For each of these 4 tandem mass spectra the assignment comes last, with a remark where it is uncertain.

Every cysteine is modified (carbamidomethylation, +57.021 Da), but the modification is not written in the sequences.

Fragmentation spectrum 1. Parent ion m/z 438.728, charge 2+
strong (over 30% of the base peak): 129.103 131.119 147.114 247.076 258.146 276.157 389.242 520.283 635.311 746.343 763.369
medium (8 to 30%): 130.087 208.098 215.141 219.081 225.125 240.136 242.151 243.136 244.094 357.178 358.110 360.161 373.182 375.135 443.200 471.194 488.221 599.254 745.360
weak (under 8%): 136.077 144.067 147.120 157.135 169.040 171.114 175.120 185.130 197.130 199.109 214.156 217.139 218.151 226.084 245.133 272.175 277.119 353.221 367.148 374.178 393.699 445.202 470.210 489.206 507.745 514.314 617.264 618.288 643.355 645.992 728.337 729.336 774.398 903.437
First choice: LQDMLEK
ID confidence: good, 95%
Explained intensity: 76%; Bond coverage: 6 of 6
Interpreted peaks:
- y1-H2O+, 129.103
- y1-NH3+, 130.087
- y1+, 147.114
- a2+, 214.156
- internal LE-CO, 215.141
- internal ML-CO, 217.139
- internal DM-CO, 219.081
- b2-NH3+, 225.125
- b2+, 242.151
- internal LE, 243.136
- internal QD, 244.094
- internal ML, 245.133
- internal DM, 247.076
- y2-H2O+, 258.146
- y2+, 276.157
- b3+, 357.178
- internal DML, 360.161
- y6-H2O++, 373.182
- internal MLE, 374.178
- internal QDM, 375.135
- y3+, 389.242
- b4-H2O+, 470.210
- b4-NH3+, 471.194
- b4+, 488.221
- internal DMLE, 489.206
- y4+, 520.283
- y5-NH3+, 618.288
- y5+, 635.311
- y6-H2O+, 745.360
- y6-NH3+, 746.343
- y6+, 763.369

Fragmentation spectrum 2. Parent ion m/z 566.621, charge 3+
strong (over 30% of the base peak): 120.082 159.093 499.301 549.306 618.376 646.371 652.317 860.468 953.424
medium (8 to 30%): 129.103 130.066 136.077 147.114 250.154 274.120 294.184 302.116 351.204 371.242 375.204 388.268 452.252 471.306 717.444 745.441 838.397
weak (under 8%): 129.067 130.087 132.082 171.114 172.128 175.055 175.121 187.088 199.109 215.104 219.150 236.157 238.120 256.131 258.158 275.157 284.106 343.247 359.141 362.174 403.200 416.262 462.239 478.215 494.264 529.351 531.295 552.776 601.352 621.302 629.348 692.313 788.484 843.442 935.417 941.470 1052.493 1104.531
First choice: not identified

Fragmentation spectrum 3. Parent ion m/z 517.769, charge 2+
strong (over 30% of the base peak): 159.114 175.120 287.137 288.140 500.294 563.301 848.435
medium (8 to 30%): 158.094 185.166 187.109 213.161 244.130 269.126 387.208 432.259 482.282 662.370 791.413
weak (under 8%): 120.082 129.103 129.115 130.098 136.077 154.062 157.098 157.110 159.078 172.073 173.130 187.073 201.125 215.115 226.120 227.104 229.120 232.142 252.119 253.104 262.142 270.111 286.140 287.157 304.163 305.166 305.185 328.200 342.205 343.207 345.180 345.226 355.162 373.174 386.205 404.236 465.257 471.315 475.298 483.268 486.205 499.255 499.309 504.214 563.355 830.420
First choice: SVGEVMSIGR
ID confidence: firm, 99%
Explained intensity: 68%; Bond coverage: 8 of 9
Interpreted peaks:
- internal VG-CO, 129.103
- R immonium, 129.115
- internal VG, 157.098
- y1-H2O+, 157.110
- y1-NH3+, 158.094
- internal GE-CO, 159.078
- a2+, 159.114
- internal SI-CO, 173.130
- y1+, 175.120
- internal GE, 187.073
- b2+, 187.109
- internal SI, 201.125
- y2-NH3+, 215.115
- b3-H2O+, 226.120
- internal EV, 229.120
- y2+, 232.142
- b3+, 244.130
- internal VGE, 286.140
- y3-NH3+, 328.200
- a4+, 345.180
- y3+, 345.226
- b4-H2O+, 355.162
- b4+, 373.174
- y7-H2O++, 387.208
- y4+, 432.259
- y5+, 563.301
- y6+, 662.370
- y7+, 791.413
- y8-H2O+, 830.420
- y8+, 848.435

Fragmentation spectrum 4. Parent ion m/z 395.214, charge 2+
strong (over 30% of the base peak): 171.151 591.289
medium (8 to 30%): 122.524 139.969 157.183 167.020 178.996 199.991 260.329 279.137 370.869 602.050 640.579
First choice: VVSGSNAR
ID confidence: tentative, 55%
Alternatives: something unlisted [tentative, 45%]
Interpreted peaks:
- a2+, 171.151
- y6+, 591.289

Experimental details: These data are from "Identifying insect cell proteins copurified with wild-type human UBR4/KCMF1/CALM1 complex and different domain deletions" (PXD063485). Taxon: Trichoplusia ni. Experimental condition: strain: High Five cells; material: purified recombinant human UBR4/KCMF1/CALM1 complex with copurified insect proteins; extract: HisTrap affinity and size-exclusion purification. The enzyme used for digestion was trypsin. Instrument used: Orbitrap Exploris 480. Fragmentation used: HCD.